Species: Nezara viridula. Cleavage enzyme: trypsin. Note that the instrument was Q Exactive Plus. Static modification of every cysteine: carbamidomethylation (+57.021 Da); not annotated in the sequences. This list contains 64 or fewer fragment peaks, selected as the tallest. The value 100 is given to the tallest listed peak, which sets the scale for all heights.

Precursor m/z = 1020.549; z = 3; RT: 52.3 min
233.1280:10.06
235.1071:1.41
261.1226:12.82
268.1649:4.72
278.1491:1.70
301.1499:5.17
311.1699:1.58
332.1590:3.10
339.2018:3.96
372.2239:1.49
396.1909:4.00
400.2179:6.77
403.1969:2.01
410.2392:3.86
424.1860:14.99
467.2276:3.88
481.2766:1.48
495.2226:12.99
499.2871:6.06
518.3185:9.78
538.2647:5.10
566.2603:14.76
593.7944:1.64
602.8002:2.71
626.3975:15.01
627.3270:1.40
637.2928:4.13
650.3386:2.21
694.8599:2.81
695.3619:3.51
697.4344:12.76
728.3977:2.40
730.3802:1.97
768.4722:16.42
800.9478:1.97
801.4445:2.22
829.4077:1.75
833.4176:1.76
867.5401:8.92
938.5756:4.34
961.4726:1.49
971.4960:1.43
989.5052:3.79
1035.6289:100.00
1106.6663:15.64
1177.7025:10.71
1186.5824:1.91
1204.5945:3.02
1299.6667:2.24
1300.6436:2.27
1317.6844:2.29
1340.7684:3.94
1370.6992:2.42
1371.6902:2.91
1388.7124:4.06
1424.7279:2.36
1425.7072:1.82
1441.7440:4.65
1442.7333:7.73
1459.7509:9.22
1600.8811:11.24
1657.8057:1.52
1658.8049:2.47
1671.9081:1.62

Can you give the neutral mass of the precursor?
That works out to 3058.625 Da: (m/z − 1.00728) × 3.

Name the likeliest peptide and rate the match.
TAQVVQTNFNTLAAPYYAAPAVAAPVLAAR, 99%

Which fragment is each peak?
int PY-CO	233.13
int YA	235.11
int PY	261.12
int PAV	268.16
b3	301.15
int AAPA	311.17
int APY	332.16
int APAV	339.20
a4	372.22
b4	400.22
int AAPY	403.20
int PAVAA	410.24
int PYY	424.19
b5-H2O	481.28
int APYY	495.22
b5	499.29
y11++	518.32
int PYYAA	566.26
y6	626.40
y7	697.43
b7	728.40
y8	768.47
y16++	800.95
y16++ 13C	801.44
y9	867.54
y10	938.58
b9-H2O	971.50
b9	989.51
y11	1035.63
y12	1106.67
y13	1177.70
b11-H2O	1186.58
b11	1204.59
b12-H2O	1299.67
b12-NH3	1300.64
b12	1317.68
y14	1340.77
b13-H2O	1370.70
b13-NH3	1371.69
b13	1388.71
b14-H2O	1441.74
b14-NH3	1442.73
b14	1459.75
y16	1600.88
y17	1671.91

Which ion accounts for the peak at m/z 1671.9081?
m/z 1671.9081: y17, the last 17 residues (APYYAAPAVAAPVLAAR), charge 1+.